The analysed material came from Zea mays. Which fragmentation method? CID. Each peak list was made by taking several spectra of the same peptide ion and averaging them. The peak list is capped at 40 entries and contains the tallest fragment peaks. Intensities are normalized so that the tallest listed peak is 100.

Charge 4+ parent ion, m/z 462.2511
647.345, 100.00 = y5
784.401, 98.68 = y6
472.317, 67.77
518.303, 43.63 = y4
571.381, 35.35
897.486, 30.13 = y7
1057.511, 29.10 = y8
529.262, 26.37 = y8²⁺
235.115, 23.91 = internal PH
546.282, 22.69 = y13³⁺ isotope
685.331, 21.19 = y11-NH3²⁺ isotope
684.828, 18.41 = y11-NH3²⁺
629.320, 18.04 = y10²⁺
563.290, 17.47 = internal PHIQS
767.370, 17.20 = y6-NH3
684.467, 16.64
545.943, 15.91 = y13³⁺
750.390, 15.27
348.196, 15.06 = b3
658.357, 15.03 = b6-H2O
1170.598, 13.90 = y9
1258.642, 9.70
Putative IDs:
1) LPHIQSIC(cam)IHEMVIR: 0.99
Modifications: carbamidomethylation on C8 | Molecular formula: C81H136N24O21S2 | Calculated mass: 1844.9753 Da | Cleavages seen: 9 of 14 | Residues the ladder does not order: L1-P2, I4-Q5, M12-R15